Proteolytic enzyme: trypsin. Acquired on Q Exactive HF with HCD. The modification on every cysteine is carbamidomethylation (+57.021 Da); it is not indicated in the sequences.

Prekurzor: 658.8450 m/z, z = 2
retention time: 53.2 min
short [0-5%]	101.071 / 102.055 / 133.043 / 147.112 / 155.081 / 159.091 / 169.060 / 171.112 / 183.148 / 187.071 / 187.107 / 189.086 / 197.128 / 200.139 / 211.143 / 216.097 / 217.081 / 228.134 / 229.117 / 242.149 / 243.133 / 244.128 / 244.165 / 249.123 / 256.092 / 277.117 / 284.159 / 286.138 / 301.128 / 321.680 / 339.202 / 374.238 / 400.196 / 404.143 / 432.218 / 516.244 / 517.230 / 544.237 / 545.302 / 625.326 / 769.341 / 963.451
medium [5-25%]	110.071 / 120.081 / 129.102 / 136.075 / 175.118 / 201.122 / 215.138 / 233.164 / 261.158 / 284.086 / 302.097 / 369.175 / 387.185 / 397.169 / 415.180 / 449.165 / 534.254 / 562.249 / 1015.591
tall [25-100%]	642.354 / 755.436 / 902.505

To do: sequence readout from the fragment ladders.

The precursor sits at m/z 658.8450 with charge 2+, so the neutral mass is 1315.675 Da.

From a start of water plus a proton (19.018), the y ions read from the C-terminal end:
y1 175.118: +156.100 = R
y3 432.218: +257.100 = possibly A + W, or C(+57.02) + P, or E + Q
y4 545.302: +113.084 = L/I
y5 642.354: +97.052 = P
y6 755.436: +113.082 = L/I
y7 902.505: +147.069 = F
y8 1015.591: +113.086 = L/I
Difference between MH+ and the last y ion: 301.09 = possibly D + W

From the N-terminus, the b series, with one proton (1.007) as its origin:
b? 187.071: +186.064 = possibly W, or A + D, or E + G
b? 302.097: +115.026 = D
b? 415.180: +113.083 = L/I
b? 562.249: +147.069 = F

Sequence with mass gaps: [186.064 Da]DLFLPL[257.100 Da]R. L = Leu or Ile.

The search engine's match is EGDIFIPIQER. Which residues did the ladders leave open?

186.064: EG, 186.064 by calculation
257.100: QE, 257.101 by calculation
Calculated mass 1315.677 Da; observed 1315.675 Da.

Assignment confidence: 99%
Annotation:
imm Q	101.071
a1	102.055
imm F	120.081
b2-H2O	169.060
y1	175.118
int IP-CO	183.148
b2	187.071
int DI-CO	201.122
int IP	211.143
int DI	229.117
int IF-CO	233.164
int IQ	242.149
int IF	261.158
b3-H2O	284.086
int GDI	286.138
b3	302.097
y5++	321.680
int PIQ	339.202
a4	387.185
b4-H2O	397.169
b4	415.180
y3	432.218
a5	534.254
b5-H2O	544.237
y4	545.302
b5	562.249
y5-NH3	625.326
y5	642.354
y6	755.436
y7	902.505
y8	1015.591